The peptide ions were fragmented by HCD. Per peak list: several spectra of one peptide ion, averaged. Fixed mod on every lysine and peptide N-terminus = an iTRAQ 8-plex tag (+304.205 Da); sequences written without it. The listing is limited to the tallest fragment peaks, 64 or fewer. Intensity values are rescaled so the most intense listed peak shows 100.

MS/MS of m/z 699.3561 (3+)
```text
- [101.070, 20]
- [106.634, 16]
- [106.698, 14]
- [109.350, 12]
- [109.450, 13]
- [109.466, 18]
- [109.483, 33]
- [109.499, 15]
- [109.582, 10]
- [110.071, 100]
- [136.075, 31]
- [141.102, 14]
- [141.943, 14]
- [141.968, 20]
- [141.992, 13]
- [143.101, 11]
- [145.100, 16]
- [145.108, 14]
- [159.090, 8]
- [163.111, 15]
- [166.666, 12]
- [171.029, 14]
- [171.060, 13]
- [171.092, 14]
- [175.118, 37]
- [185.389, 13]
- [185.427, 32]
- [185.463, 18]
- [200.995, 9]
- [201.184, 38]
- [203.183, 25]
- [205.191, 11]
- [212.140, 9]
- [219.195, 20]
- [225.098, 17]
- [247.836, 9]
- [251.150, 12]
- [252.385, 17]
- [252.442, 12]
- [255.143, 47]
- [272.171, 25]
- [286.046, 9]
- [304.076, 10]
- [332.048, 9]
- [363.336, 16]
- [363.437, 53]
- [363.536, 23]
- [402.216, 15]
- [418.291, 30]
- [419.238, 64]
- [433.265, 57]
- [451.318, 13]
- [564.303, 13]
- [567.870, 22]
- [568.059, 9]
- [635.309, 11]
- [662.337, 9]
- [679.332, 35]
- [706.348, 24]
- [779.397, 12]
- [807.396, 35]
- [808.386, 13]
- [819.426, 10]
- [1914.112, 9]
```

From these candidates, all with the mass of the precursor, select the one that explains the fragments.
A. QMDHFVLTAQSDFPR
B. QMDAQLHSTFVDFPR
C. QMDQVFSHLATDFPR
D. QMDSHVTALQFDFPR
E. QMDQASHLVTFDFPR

It's C: QMDQVFSHLATDFPR.

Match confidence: 0.99
Fragment annotation: 101.070 Imm-Q, 110.071 Imm-H, 175.118 y1+, 255.143 y2-NH3+, 272.171 y2+, 402.216 y3-NH3+, 419.238 y3+, 433.265 b1+, 564.303 b2+, 635.309 y5+, 679.332 b3+, 706.348 y6+, 779.397 a4+, 807.396 b4+, 808.386 b4+ isotope, 819.426 y7+